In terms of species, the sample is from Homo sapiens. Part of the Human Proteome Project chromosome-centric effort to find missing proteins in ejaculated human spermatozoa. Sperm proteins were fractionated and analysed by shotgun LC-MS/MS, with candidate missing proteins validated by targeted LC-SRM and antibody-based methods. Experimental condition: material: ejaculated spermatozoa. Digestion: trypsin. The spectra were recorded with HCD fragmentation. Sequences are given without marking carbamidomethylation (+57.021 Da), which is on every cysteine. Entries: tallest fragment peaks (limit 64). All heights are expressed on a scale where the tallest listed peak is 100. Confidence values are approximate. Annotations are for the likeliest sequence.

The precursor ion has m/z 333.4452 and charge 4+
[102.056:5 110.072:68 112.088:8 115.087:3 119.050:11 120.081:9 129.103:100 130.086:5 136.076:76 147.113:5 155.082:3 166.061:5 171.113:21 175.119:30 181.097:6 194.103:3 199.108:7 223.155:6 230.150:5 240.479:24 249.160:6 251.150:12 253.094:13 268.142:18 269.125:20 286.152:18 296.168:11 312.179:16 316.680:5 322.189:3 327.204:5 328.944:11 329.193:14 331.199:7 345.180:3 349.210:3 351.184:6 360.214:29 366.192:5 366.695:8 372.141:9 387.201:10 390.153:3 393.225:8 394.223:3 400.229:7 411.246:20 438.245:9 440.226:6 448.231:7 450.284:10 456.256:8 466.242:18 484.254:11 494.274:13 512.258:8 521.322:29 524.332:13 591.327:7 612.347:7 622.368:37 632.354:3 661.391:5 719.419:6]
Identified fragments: 102.056 a1; 112.088 imm(R-NH3); 120.081 imm(F); 129.103 y1-H2O; 130.086 y1-NH3; 147.113 y1; 240.479 y6 3+; 268.142 b2-H2O; 269.125 b2-NH3; 286.152 b2; 327.204 int(PTK); 328.944 p-H2O 4+; 329.193 p-NH3 4+; 349.210 y9 3+; 360.214 y6 2+; 450.284 y3; 456.256 a4; 466.242 b4-H2O; 484.254 b4; 521.322 y4; 612.347 b5; 622.368 y5; 719.419 y6
Putative IDs:
1) ERPTKPTAFRK | 0.99
Chemical formula: C59H99N19O16
Share of listed intensity explained: 46%
Protein: Parkin coregulated gene protein (PACRG, Q96M98)
Residues: 64-74
Organism: Homo sapiens